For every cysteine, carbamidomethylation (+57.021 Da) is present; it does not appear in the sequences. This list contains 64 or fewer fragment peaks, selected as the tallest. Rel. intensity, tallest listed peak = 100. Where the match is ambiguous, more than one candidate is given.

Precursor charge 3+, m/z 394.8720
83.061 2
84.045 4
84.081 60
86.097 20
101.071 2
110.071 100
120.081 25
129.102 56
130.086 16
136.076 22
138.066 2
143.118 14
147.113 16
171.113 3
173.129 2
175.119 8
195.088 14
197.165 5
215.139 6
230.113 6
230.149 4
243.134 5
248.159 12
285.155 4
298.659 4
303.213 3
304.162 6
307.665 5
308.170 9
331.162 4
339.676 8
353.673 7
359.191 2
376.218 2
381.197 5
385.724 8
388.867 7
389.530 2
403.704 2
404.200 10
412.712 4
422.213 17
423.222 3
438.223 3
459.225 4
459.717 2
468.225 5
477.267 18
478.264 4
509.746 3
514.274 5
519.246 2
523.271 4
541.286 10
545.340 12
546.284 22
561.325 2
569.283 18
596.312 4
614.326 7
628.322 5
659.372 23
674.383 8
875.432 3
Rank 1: HGINFHTQTK
P(correct): 99%
Alternatives: none close
Formula: C52H79N17O15; Mass error: +0.0 ppm; Explained intensity: 76%; Backbone bonds with an ion: 9 of 9; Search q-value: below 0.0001; Precursor neutral mass: 1181.594 Da; Residues the ladder does not order: none
What each peak is:
83.061 2 n/a
84.045 4 Imm-Q-NH3
84.081 60 Imm-K-NH3
86.097 20 Imm-L/I
101.071 2 Imm-Q
110.071 100 Imm-H
120.081 25 Imm-F
129.102 56 y1-H2O
130.086 16 y1-NH3
136.076 22 n/a
138.066 2 n/a
143.118 14 int. GI-CO
147.113 16 y1
171.113 3 int. GI
173.129 2 n/a
175.119 8 n/a
195.088 14 b2
197.165 5 n/a
215.139 6 n/a
230.113 6 int. TQ
230.149 4 y2-H2O
243.134 5 n/a
248.159 12 y2
285.155 4 int. GIN
298.659 4 y5-H2O++
303.213 3 n/a
304.162 6 n/a
307.665 5 y5++
308.170 9 b3
331.162 4 int. TQT
339.676 8 n/a
353.673 7 b6++
359.191 2 y3-NH3
376.218 2 y3
381.197 5 y6++
385.724 8 n/a
388.867 7 p-H2O+++
389.530 2 n/a
403.704 2 n/a
404.200 10 b7++
412.712 4 n/a
422.213 17 b4
423.222 3 n/a
438.223 3 y7++
459.225 4 b8-H2O++
459.717 2 b8-NH3++
468.225 5 b8++
477.267 18 y4
478.264 4 n/a
509.746 3 b9-H2O++
514.274 5 y9-H2O++
519.246 2 n/a
523.271 4 y9++
541.286 10 a5
545.340 12 n/a
546.284 22 n/a
561.325 2 n/a
569.283 18 b5
596.312 4 y5-H2O
614.326 7 y5
628.322 5 n/a
659.372 23 n/a
674.383 8 n/a
875.432 3 y7

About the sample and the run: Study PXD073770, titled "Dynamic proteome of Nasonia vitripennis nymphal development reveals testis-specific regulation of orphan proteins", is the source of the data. The sample was obtained from Nasonia vitripennis. Digestion was done with trypsin. The measurements were made on Q Exactive HF.